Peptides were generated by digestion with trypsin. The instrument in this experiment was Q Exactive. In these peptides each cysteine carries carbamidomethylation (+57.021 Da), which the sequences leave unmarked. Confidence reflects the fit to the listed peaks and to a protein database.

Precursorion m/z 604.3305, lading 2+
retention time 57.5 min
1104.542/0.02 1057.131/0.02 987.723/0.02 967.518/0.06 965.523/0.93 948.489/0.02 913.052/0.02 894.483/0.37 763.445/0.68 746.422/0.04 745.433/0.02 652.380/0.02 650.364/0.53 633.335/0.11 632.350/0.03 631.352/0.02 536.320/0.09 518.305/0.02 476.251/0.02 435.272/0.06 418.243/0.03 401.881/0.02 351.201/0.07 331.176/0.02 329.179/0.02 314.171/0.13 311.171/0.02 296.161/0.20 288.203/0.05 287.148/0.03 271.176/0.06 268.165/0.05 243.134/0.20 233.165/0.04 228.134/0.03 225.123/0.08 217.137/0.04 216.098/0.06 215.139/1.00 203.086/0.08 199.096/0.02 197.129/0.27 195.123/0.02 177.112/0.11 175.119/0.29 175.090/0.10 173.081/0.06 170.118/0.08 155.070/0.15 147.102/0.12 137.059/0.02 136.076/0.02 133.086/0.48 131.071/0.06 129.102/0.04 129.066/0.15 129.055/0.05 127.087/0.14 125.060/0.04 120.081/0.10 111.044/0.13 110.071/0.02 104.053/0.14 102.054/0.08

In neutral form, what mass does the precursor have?
The value is 1206.646 Da, the product of (m/z − 1.00728) and 2.

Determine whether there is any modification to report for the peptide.
No, there is none to report.

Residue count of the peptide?
10 residues in total.

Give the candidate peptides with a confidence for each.
EIAMLNTFIR (99%)

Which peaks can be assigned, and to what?
a(1) at 102.05; M immonium at 104.05; F immonium at 120.08; internal AM-CO at 175.09; y(1) at 175.12; internal AM at 203.09; a(2) at 215.14; internal NT at 216.10; b(2)-H2O at 225.12; internal LN at 228.13; b(2) at 243.13; y(2)-NH3 at 271.18; y(2) at 288.20; b(3)-H2O at 296.16; b(3) at 314.17; y(3)-NH3 at 418.24; y(3) at 435.27; internal LNTF at 476.25; y(4)-H2O at 518.31; y(4) at 536.32; y(5)-H2O at 632.35; y(5)-NH3 at 633.34; y(5) at 650.36; y(6)-H2O at 745.43; y(6)-NH3 at 746.42; y(6) at 763.45; y(7) at 894.48; y(8)-NH3 at 948.49; y(8) at 965.52

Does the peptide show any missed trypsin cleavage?
None.

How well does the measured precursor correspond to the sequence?
Since the calculated m/z is 604.3288, the error works out to +2.8 ppm.

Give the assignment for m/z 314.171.
The signal at m/z 314.171 is annotated b(3): the first 3 residues (EIA), charge 1+.

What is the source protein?
Large ribosomal subunit protein uL29 (rpmC, S6A262, Treponema pedis), residues 50 to 59.